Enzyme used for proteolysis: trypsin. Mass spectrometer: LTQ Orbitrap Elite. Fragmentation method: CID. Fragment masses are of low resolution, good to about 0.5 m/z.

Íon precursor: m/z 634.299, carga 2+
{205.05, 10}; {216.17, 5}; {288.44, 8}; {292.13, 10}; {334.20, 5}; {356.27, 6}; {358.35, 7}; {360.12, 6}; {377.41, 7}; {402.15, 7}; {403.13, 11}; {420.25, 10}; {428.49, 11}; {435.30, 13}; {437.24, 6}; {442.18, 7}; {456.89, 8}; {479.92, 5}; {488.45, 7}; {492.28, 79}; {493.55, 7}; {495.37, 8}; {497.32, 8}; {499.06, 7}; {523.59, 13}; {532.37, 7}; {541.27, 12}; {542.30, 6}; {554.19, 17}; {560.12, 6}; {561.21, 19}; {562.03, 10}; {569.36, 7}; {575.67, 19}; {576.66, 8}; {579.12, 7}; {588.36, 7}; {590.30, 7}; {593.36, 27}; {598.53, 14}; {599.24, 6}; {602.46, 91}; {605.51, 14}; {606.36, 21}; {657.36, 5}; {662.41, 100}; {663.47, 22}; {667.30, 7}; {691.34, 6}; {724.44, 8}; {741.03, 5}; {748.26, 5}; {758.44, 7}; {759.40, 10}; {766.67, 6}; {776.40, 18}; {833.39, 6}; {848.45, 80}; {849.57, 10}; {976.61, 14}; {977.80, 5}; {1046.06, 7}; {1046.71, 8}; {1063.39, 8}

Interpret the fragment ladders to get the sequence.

A neutral mass of 1266.583 Da follows from the precursor at m/z 634.299 with charge 2+.

Take water plus a proton (19.018) as the start and read the y series from the C-terminus:
y2 288.44: +269.42 = possibly L/I + R
y3 435.30: +146.86 = a gap consistent with F, or M(+15.99)
y4 492.28: +56.98 = G
y5 605.51: +113.23 = L/I
y6 662.41: +56.90 = G
y7 848.45: +186.04 = W
y8 976.61: +128.16 = K/Q
Gap from the last y ion to MH+: 290.98 = possibly C(+57.02) + M, or K/Q + Y

Reading from the N-terminal end, the b series starts at a proton (1.007):
b2 205.05: +204.04 = possibly F + G, or G + M(+15.99)
b3 292.13: +87.08 = S
b4 420.25: +128.12 = K/Q
b5 606.36: +186.11 = W
b7 776.40: +170.04 = possibly A + V, or G + L/I
b8 833.39: +56.99 = G
From the last b ion up to MH+ less water: 416.19 = a gap, not read here

Combined: [204.04 Da]S(K/Q)WGLG[146.86 Da][269.42 Da]. These steps give only the mass of each gap. Each L may be isoleucine.

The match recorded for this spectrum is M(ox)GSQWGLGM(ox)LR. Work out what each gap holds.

- M(ox)G: calculated 204.057, observed 204.04
- M(ox): calculated 147.035, observed 146.86
- LR: calculated 269.185, observed 269.42
Total: 1266.585 Da calculated, 1266.583 Da from the precursor.

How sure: 99%
Fragment annotation: 288.44 -> y2, 435.30 -> y3, 492.28 -> y4, 605.51 -> y5, 662.41 -> y6, 848.45 -> y7, 976.61 -> y8, 532.37 -> y9^2, 205.05 -> b2, 292.13 -> b3, 420.25 -> b4, 606.36 -> b5, 776.40 -> b7, 833.39 -> b8, 402.15 -> b4-18, 403.13 -> b4-17, 758.44 -> b7-18, 759.40 -> b7-17, 663.47 -> y6 iso1, 849.57 -> y7 iso1, 977.80 -> y8 iso1